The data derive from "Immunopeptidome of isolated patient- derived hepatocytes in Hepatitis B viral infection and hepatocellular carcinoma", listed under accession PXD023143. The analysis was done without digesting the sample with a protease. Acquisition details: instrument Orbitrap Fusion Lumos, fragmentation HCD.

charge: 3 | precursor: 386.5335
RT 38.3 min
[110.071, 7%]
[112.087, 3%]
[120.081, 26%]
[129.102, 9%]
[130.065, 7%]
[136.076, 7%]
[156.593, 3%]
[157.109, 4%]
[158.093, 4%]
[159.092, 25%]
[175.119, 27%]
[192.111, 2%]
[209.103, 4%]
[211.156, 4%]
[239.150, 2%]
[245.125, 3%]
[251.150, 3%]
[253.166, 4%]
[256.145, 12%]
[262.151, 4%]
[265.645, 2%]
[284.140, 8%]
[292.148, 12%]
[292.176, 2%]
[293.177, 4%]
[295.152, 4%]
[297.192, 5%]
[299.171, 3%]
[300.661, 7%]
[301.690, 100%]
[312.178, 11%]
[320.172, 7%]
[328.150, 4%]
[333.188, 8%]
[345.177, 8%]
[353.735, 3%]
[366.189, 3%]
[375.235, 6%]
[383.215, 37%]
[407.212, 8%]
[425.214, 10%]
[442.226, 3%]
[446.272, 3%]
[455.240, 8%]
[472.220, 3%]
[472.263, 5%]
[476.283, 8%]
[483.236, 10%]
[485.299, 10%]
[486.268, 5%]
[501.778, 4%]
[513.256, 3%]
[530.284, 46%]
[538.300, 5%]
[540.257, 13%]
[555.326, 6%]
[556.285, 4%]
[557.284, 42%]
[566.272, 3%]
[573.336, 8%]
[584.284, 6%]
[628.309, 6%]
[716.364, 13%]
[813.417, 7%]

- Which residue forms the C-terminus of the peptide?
  Arginine [R].

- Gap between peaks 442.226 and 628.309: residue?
  Between the peaks lies a gap of 186.083, matching tryptophan (W), for which the residue mass is 186.079.

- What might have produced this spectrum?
  KTDPWFAHR [very high]

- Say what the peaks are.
  110.071 = imm(H), 112.087 = imm(R-NH3), 120.081 = imm(F), 156.593 = y2 2+, 157.109 = y1-H2O, 158.093 = y1-NH3, 159.092 = imm(W), 175.119 = y1, 192.111 = y3 2+, 209.103 = internal AH, 256.145 = internal PW-CO, 265.645 = y4 2+, 284.140 = internal PW, 295.152 = y2-NH3, 312.178 = y2, 328.150 = b3-NH3, 345.177 = b3, 366.189 = y3-NH3, 383.215 = y3, 407.212 = y6 2+, 442.226 = b4, 483.236 = b8-H2O 2+, 513.256 = y4-NH3, 530.284 = y4, 628.309 = b5, 716.364 = y5, 813.417 = y6